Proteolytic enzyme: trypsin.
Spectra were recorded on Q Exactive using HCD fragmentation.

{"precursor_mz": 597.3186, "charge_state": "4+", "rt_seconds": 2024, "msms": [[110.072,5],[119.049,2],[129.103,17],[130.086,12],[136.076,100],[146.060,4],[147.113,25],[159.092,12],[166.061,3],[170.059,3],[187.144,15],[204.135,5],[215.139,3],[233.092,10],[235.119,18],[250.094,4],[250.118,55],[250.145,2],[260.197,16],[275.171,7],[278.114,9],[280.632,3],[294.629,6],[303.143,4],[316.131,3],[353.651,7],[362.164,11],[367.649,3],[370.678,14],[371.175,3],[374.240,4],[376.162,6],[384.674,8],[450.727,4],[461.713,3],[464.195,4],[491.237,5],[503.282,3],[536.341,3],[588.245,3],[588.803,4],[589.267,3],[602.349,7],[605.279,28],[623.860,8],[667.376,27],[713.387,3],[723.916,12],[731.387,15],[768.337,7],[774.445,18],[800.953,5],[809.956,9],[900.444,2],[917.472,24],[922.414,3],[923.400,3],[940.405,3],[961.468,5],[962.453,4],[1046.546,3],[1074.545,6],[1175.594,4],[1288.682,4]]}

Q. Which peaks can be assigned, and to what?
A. 147.113 y1 +K, 260.197 y2 +I, 187.144 y3(2+) +I, 536.341 y4 +Y, 623.860 y11(2+), 667.376 y12(2+) +S, 723.916 y13(2+) +I, 774.445 y14(2+) +T, 809.956 y15(2+) +A, 235.119 b2 +PH, 491.237 b5 +AGQ, 605.279 b6 +N, 303.143 b6(2+), 768.337 b7 +Y, 384.674 b7(2+), 129.103 y1-H2O, 130.086 y1-NH3, 800.953 y15-H2O(2+), 588.245 b6-NH3, 294.629 b6-NH3(2+), 376.162 b7-NH3(2+), 922.414 b9-H2O, 923.400 b9-NH3, 461.713 b9-H2O(2+), 215.139 internal-TI, 250.118 internal-NY-CO, 278.114 internal-NY, 110.072 H immonium, 136.076 Y immonium

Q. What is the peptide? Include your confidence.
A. PHAGQNYATISGLRPGTEYIIK
Estimated confidence: firm, 99%
Other contenders: n/a

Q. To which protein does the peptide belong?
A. Fibronectin (LOC106593628, A0ABM3D587), residues 2061 to 2082; it is shared, with other genes numbering 2.

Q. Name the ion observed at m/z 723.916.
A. The identity of the m/z 723.916 peak is y13(2+): the last 13 residues (ISGLRPGTEYIIK), charge 2+.